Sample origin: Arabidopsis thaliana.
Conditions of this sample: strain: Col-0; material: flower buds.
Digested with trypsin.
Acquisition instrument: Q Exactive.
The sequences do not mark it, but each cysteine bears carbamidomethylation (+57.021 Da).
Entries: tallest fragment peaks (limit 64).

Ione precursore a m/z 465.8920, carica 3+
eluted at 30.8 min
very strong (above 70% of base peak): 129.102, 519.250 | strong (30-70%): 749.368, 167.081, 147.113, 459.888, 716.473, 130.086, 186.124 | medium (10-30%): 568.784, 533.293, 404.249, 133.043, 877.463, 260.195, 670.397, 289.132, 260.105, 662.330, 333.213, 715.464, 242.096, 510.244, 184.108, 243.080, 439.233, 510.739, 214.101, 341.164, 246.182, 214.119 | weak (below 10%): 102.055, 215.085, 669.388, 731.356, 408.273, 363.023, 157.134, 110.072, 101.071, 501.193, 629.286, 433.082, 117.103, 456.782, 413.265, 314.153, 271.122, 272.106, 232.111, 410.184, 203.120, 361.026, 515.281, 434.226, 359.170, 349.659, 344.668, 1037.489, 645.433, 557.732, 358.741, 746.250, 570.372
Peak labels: 147.113 is y(1); 246.182 is y(2); 333.213 is y(3); 404.249 is y(4); 533.293 is y(5); 662.330 is y(6); 749.368 is y(7); 877.463 is y(8); 439.233 is y(8)++; 1037.489 is y(9); 519.250 is y(9)++; 568.784 is y(10)++; 260.105 is b(2); 359.170 is b(3); 129.102 is y(1)-H2O; 130.086 is y(1)-NH3; 515.281 is y(5)-H2O; 731.356 is y(7)-H2O; 510.244 is y(9)-H2O++; 510.739 is y(9)-NH3++; 242.096 is b(2)-H2O; 243.080 is b(2)-NH3; 341.164 is b(3)-H2O; 501.193 is b(4)-H2O; 629.286 is b(5)-H2O; 101.071 is a(1); 232.111 is a(2); 459.888 is precursor-H2O+++; 289.132 is int CK; 102.055 is imm E; 133.043 is imm C(cam)
Best hit: QMVCKSEEASVK
How sure: 0.99
Mods: only the fixed ones
Elemental formula: C56H98N16O21S2
Monoisotopic mass: 1394.6534 Da
Precursor mass error: +0.6 ppm
Bond coverage: 10 of 11
Stretches of unproven order: Q1-M2